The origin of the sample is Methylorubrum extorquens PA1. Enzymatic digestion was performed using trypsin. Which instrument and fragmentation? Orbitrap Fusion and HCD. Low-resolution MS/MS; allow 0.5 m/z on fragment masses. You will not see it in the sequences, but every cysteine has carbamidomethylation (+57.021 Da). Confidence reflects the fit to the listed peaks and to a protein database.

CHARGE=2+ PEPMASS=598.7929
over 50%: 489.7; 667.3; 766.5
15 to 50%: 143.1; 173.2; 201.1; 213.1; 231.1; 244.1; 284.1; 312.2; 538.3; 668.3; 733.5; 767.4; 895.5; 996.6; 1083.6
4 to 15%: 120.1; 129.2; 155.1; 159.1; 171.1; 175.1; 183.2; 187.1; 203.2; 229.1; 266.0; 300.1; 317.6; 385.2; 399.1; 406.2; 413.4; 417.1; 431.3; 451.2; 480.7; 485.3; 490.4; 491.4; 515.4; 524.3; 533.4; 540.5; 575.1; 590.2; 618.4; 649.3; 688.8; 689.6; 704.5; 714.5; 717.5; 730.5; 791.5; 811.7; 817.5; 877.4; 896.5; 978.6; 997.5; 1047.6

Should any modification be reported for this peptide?
No modification to report.

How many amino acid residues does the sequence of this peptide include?
10 residues.

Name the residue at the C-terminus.
R = arginine.

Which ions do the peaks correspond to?
175.1	y1
451.2	y3
538.3	y4
667.3	y5
766.5	y6
895.5	y7
996.6	y8
1083.6	y9
201.1	b2
431.3	b4
649.3	y5-H2O
877.4	y7-H2O
978.6	y8-H2O
489.7	y8-H2O 2+
533.4	y9-H2O 2+
183.2	b2-H2O
173.2	a2
120.1	F immonium
668.3	y5 13C
767.4	y6 13C
896.5	y7 13C
997.5	y8 13C

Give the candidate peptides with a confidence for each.
1. LSTEVESFER (prob. 99%)

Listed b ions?
b2 and b4.